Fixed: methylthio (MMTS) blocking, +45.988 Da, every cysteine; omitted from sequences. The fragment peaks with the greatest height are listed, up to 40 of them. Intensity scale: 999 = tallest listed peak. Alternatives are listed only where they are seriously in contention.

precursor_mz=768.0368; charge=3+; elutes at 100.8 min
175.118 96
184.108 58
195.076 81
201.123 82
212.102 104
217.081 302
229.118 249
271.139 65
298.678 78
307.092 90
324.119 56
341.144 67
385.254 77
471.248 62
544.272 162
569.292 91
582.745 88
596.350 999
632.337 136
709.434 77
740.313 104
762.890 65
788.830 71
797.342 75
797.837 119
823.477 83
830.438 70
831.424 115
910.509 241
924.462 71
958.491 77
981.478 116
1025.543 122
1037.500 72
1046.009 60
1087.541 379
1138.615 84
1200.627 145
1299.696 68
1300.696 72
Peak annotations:
- 175.118: y1 +R
- 385.254: y3 +PL
- 596.350: y5 +PN
- 298.678: y5^2+
- 709.434: y6 +I
- 823.477: y7 +N
- 910.509: y8 +S
- 1025.543: y9 +D
- 1138.615: y10 +I
- 762.890: y13^2+ +RDD
- 831.424: y14^2+ +H
- 924.462: y15^2+ +W
- 981.478: y16^2+ +N
- 1046.009: y17^2+ +E
- 212.102: b2 +NP
- 341.144: b3 +E
- 582.745: b9^2+
- 740.313: b12^2+ +IDS
- 797.342: b13^2+ +N
- 1037.500: y17-NH3^2+
- 195.076: b2-NH3
- 324.119: b3-NH3
- 788.830: b13-NH3^2+
- 184.108: a2
- 201.123: int(DI-CO)
- 229.118: int(DI)
- 797.837: b13^2+ M+1
Likeliest peptide: NPENWHRDDIDSNIPNPLR
Reliability: 0.99
Modifications: none | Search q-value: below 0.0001 | Organism: Saccharomyces cerevisiae | Measured neutral mass: 2301.089 Da | Residues the ladder does not order: N1-P2, R7-D9, P15-N16, P17-L18

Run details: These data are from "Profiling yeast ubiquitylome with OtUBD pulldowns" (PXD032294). Species of origin: Saccharomyces cerevisiae. Conditions of this sample: material: whole cell lysate, affinity pulldown eluate; medium: YPD; time: mid-exponential phase. Protein cleavage by trypsin. Instrument used: Q Exactive.